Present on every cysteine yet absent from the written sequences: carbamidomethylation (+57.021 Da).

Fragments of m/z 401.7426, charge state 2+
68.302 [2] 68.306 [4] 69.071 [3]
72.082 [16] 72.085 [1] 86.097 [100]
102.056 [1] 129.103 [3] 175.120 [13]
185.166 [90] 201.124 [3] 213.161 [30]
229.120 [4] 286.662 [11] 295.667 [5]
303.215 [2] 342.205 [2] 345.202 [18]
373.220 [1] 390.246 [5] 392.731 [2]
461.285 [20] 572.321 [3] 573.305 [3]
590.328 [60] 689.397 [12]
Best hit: IVEASKR [99%]
Monoisotopic mass: 801.4709 Da | Share of listed intensity explained: 97% | Backbone bonds with an ion: 6 of 6 | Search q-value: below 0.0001 | Source protein: Glucose-6-phosphate isomerase (pgi, P64194) | Location: 62-68 | Protein's organism: Staphylococcus aureus
Annotated peaks:
m/z 86.097: Imm-L/I
m/z 185.166: a_2
m/z 590.328: y_5
m/z 213.161: b_2
m/z 461.285: y_4
m/z 345.202: y_6²⁺
m/z 72.082: Imm-V
m/z 175.120: y_1
m/z 689.397: y_6
m/z 286.662: y_5-H2O²⁺
m/z 295.667: y_5²⁺
m/z 390.246: y_3
m/z 229.120: int VE
m/z 572.321: y_5-H2O
m/z 201.124: int VE-CO
m/z 573.305: y_5-NH3
m/z 303.215: y_2
m/z 342.205: b_3
m/z 102.056: Imm-E
m/z 373.220: y_3-NH3

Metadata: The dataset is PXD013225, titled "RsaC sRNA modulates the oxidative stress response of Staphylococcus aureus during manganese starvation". Source species: Staphylococcus aureus. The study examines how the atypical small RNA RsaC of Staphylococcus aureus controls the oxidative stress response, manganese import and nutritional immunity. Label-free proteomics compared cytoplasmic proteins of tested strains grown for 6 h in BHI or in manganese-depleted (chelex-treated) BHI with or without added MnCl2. Sample conditions: material: cytoplasmic proteins; method: label-free nanoLC-MS/MS. Digest: trypsin.